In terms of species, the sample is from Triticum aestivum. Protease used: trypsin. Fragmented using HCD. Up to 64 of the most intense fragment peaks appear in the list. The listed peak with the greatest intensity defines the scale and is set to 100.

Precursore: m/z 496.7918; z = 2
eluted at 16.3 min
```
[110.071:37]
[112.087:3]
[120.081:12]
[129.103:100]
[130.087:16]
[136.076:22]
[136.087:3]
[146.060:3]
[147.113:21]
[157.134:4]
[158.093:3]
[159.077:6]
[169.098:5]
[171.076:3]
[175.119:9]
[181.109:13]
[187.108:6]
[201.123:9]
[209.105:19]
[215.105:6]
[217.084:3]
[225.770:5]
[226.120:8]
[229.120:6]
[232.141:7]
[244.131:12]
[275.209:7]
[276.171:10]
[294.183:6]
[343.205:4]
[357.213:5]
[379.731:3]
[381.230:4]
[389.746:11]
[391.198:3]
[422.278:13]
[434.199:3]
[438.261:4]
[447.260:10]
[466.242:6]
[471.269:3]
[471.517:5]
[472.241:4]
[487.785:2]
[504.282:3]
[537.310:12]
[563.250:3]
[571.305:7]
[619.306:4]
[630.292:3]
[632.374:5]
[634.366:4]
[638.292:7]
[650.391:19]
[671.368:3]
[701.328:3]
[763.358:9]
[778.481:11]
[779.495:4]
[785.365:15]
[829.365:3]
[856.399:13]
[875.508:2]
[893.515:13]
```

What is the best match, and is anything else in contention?
VDKIDFKK [99%]

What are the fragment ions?
120.081 immonium F | 129.103 y(1)-H2O | 130.087 y(1)-NH3 | 147.113 y(1) | 187.108 a(2) | 215.105 b(2) | 275.209 y(2) | 357.213 internal DKI | 381.230 y(6)-NH3^2 | 389.746 y(6)^2 | 391.198 internal DFK | 422.278 y(3) | 438.261 y(7)-H2O^2 | 447.260 y(7)^2 | 472.241 internal DKID | 487.785 p-H2O^2 | 504.282 internal KIDF | 537.310 y(4) | 571.305 b(5) | 632.374 y(5)-H2O | 650.391 y(5) | 778.481 y(6) | 875.508 y(7)-H2O | 893.515 y(7)

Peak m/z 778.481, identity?
The signal at m/z 778.481 corresponds to y(6), namely the last 6 residues (KIDFKK), charge 1+.

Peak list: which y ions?
y1, y2, y3, y4, y5, y6 and y7.